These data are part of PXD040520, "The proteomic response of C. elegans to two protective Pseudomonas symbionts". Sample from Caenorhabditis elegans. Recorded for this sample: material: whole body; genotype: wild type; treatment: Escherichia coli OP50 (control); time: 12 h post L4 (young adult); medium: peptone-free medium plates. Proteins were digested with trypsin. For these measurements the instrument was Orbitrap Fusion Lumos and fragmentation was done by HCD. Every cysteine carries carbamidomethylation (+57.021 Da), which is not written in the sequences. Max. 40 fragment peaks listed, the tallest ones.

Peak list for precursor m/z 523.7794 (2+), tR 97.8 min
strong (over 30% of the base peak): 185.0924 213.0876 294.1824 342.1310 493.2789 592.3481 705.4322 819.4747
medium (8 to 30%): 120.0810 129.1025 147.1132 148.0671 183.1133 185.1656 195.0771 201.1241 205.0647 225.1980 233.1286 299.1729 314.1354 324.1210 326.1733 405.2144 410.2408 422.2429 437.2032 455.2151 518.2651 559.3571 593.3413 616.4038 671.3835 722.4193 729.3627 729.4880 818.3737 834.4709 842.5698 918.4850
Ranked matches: {"(+26.02)-EGELVAQFK": "probable, 85%"}
Theoretical neutral mass: 1045.5444 Da
Mass error: -0.2 ppm
Intensity explained: 67%
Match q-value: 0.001
Taxon: Caenorhabditis elegans
Neutral mass: 1045.544 Da
Residues whose order the peaks leave open: E1-G2
Interpreted peaks:
120.08	immonium F
129.10	y1-H2O
147.11	y1
185.09	a2
195.08	b2-H2O
213.09	b2
294.18	y2
299.17	internal VAQ
314.14	a3
324.12	b3-H2O
342.13	b3
405.21	y3-NH3
422.24	y3
437.20	b4-H2O
455.22	b4
493.28	y4
592.35	y5
705.43	y6
834.47	y7